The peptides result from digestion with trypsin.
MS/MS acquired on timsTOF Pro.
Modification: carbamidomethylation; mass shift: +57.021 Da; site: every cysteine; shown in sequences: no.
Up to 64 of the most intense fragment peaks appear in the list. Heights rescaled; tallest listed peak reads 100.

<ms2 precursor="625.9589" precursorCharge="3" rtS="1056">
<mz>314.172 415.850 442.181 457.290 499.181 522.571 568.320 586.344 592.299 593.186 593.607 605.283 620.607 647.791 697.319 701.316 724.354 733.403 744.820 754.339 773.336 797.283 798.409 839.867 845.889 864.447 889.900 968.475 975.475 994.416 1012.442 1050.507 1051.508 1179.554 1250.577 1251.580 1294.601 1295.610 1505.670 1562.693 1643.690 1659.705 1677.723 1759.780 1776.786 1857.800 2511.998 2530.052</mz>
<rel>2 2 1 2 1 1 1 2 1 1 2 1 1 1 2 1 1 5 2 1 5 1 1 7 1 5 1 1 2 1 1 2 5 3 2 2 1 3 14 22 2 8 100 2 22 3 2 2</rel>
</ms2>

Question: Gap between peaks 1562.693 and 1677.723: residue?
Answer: Between the peaks lies a gap of 115.030, matching aspartate (D), for which the residue mass is 115.027.

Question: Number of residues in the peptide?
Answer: It has 17 residues.

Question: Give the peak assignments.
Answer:
* 457.29 = y4
* 733.40 = y6
* 864.45 = y7
* 1050.51 = y9
* 1179.55 = y10
* 647.79 = y11++
* 1505.67 = y13
* 1562.69 = y14
* 1677.72 = y15
* 1776.79 = y16
* 314.17 = b3
* 697.32 = b7
* 568.32 = y5-H2O
* 975.48 = y8-H2O
* 744.82 = y13-NH3++
* 773.34 = y14-NH3++
* 1659.71 = y15-H2O
* 1759.78 = y16-NH3
* 994.42 = b10-H2O

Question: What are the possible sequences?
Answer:
- VVDGPNDEGEMFERPGK	secure, 99%

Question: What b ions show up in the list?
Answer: b3 and b7.

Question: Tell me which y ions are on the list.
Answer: y4, y6, y7, y9, y10, y11, y13, y14, y15 and y16.

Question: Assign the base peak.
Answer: m/z 1677.723 is y15: the last 15 residues (DGPNDEGEMFERPGK), charge 1+.